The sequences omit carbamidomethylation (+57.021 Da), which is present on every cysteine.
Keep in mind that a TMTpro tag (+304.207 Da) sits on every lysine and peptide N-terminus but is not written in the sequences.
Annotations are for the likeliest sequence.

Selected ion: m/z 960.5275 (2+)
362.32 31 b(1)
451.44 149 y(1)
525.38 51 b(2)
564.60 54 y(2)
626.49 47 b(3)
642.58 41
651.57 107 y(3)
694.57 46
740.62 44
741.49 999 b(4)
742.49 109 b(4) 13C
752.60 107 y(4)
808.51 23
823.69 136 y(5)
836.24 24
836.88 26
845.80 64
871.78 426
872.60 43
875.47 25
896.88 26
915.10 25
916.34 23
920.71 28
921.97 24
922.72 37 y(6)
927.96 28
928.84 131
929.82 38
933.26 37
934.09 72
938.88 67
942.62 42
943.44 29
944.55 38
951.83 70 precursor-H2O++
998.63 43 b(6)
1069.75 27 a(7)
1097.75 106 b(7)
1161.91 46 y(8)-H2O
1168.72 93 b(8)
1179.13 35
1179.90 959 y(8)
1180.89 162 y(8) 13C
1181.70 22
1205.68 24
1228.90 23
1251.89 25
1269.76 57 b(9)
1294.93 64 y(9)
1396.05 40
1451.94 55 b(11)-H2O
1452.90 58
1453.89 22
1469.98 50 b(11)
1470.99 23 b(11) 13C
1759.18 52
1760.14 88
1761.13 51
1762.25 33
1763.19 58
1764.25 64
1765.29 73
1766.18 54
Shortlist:
1. GYTDPCVATSLK - very strong, 99%
Modifications: only the fixed ones
Theoretical neutral mass: 1919.0319 Da
Intensity explained: 63%
Bonds covered: 10 of 11
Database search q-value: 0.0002
Protein: Hematopoietic SH2 domain-containing protein (HSH2D, Q96JZ2)
Protein's organism: Homo sapiens
Residues whose order the peaks leave open: P5-C6

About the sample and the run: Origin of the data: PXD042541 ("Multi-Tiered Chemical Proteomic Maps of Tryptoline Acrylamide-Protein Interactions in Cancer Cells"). Sample: Homo sapiens. Experimental condition: strain: Ramos; material: cells. The proteins were cleaved with trypsin. The data were collected using CID fragmentation. Fragments were measured at unit resolution, so match them within 0.5 m/z.